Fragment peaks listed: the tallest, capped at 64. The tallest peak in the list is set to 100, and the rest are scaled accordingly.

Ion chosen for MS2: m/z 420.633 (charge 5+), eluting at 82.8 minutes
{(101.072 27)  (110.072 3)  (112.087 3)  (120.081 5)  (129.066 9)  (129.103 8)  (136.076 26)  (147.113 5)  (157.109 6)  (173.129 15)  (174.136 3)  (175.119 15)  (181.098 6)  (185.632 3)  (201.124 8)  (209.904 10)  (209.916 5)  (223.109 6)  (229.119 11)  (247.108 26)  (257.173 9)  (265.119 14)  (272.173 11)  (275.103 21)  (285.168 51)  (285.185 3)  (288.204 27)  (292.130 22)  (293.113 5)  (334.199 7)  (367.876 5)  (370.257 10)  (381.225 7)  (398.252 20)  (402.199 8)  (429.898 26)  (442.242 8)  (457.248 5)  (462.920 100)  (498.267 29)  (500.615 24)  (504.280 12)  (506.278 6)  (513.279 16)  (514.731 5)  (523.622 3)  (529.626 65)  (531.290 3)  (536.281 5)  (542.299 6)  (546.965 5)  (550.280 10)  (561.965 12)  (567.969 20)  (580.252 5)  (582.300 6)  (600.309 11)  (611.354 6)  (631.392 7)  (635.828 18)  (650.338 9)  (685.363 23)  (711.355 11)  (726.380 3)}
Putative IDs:
1) RQLDSIVGERGRLDSELR, 0.99
Chemical formula: C86H151N31O30 | Monoisotopic mass: 2098.1243 Da | Neutral mass: 2098.129 Da
Interpreted peaks: immonium Q (101.072) | immonium R-17 (112.087) | y1-18 (157.109) | int(SI-28) (173.129) | y1 (175.119) | int(SI) (201.124) | int(LD) (229.119) | a2 (257.173) | b2 (285.168) | y2 (288.204) | y9^3+ (367.876) | a3 (370.257) | b3-17 (381.225) | b3 (398.252) | y11^3+ (429.898) | int(VGER) (442.242) | y12^3+ (462.920) | y13^3+ (500.615) | y4 (504.280) | b4 (513.279) | y14^3+ (529.626) | y15^3+ (567.969) | b5-18 (582.300) | b5 (600.309) | y11-17^2+ (635.828) | y12-17^2+ (685.363)

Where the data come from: Taxonomy: Homo sapiens. Sample details: material: stimulated saliva; extract: LysC and trypsin digest; method: nano-LC C18 reversed phase, Q Exactive HF, top12 DDA HCD. For digestion, trypsin was used. Fragmentation type: HCD.